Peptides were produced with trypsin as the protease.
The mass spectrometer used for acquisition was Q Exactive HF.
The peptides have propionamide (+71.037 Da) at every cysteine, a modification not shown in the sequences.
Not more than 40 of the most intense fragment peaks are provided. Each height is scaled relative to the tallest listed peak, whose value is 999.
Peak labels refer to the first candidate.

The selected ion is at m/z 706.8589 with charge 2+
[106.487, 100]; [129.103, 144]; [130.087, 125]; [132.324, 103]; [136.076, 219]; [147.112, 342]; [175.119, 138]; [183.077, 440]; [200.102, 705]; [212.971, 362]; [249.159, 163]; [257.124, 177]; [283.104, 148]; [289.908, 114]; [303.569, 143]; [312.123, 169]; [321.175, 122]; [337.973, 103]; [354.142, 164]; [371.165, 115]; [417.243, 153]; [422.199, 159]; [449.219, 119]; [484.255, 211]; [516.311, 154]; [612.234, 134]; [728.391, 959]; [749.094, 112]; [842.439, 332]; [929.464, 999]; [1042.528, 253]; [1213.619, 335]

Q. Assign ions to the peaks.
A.
| m/z | ion |
|---|---|
| 147.112 | y1 +K |
| 417.243 | y4 +QAA |
| 516.311 | y5 +V |
| 728.391 | y7 +PD |
| 842.439 | y8 +N |
| 929.464 | y9 +S |
| 1213.619 | y12 +GNL |
| 200.102 | b2 +AQ |
| 257.124 | b3 +G |
| 371.165 | b4 +N |
| 484.255 | b5 +L |
| 129.103 | y1-H2O |
| 130.087 | y1-NH3 |
| 183.077 | b2-NH3 |
| 354.142 | b4-NH3 |

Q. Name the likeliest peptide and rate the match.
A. AQGNLSNPDVQAAK [confident, 99%]

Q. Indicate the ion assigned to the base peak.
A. m/z: 929.464 | Ion: y9 | Description: the last 9 residues (SNPDVQAAK), charge 1+

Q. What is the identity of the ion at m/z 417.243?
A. Peak m/z 417.243 -> y4: the last 4 residues (QAAK), charge 1+.

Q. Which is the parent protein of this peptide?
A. Cytochrome b-c1 complex subunit 2, mitochondrial (UQCRC2, P23004), residues 362 to 375 (not unique: other genes encoding it, 1).

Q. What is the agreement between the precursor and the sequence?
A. The calculated m/z equals 706.8601; accordingly, the error equals -1.6 ppm.